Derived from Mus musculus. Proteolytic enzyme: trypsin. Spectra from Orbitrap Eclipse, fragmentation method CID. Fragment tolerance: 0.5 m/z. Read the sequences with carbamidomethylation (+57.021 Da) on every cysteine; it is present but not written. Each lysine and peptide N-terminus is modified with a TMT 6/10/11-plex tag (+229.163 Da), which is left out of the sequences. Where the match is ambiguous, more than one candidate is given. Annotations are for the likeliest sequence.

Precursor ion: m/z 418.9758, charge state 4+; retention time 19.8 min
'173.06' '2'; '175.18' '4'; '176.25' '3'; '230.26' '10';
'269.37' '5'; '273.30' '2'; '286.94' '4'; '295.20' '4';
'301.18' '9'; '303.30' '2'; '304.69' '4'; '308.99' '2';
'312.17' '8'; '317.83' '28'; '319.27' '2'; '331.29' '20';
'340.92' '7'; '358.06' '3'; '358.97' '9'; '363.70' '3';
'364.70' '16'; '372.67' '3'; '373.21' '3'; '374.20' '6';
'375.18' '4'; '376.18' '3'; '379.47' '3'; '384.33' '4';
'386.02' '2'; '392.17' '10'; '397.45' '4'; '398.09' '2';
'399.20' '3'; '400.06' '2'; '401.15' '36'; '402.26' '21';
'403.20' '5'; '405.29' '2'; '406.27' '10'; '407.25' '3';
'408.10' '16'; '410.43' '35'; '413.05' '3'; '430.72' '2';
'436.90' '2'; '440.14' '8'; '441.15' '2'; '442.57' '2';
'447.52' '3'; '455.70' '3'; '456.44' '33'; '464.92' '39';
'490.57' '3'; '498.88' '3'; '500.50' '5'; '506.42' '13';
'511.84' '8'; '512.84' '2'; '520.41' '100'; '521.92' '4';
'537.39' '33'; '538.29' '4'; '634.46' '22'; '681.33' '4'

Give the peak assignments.
520.41 is b8(2+), 456.44 is b7(2+), 537.39 is y4, 317.83 is y5(2+), 634.46 is y5, 331.29 is a1, 392.17 is b6(2+), 358.97 is b1, 440.14 is y3, 312.17 is y2, 538.29 is y4 isotope, 175.18 is y1, 441.15 is y3 isotope

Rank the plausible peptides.
ERGPGGQQPPQHR (99%)

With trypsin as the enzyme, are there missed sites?
After R2; 1 in total.

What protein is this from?
Neurabin-2 (Ppp1r9b, Q6R891), residues 269 to 281.

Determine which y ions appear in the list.
y1, y2, y3, y4 and y5.